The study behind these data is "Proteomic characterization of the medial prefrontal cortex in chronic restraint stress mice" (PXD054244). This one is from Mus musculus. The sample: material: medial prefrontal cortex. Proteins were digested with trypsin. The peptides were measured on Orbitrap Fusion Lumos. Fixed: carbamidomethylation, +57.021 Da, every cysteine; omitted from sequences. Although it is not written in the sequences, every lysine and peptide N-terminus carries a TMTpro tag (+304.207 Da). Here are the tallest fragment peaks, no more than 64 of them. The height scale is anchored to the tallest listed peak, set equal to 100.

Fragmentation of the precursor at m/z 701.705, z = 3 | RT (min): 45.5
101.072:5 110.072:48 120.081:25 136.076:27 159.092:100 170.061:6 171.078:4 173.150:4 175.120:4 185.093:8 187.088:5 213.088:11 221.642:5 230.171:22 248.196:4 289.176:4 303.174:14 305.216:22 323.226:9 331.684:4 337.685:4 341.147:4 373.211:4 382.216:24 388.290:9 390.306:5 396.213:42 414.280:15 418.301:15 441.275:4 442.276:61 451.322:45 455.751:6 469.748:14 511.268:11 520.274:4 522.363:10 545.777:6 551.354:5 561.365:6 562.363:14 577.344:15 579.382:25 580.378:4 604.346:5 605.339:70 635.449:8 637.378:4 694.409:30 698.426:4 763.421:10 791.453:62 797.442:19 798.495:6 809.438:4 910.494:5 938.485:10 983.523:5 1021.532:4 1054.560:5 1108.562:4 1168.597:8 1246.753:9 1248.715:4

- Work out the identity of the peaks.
  451.322 is y1 +K, 579.382 is y2 +Q, 694.409 is y3 +D, 442.276 is b1 +H, 221.642 is b1++, 605.339 is b2 +Y, 303.174 is b2++, 396.213 is b3++ +W, 938.485 is b4 +F, 469.748 is b4++, 520.274 is b5++ +T, 1021.532 is b5-H2O, 511.268 is b5-H2O++, 1108.562 is b6-H2O, 414.280 is a1, 577.344 is a2, 763.421 is a3, 910.494 is a4, 185.093 is int. PD-CO, 213.088 is int. PD, 341.147 is int. PDQ, 101.072 is immonium Q, 110.072 is immonium H, 120.081 is immonium F, 136.076 is immonium Y, 159.092 is immonium W, 305.216 is intact tag

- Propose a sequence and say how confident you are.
  - HYWFTSWPDQK - almost certain

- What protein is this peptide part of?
  Tyrosine-protein phosphatase non-receptor type 5 (Ptpn5, P54830), residues 429 to 439.

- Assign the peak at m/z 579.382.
  You are looking at y2 at m/z 579.382, which corresponds to the last 2 residues (QK), charge 1+.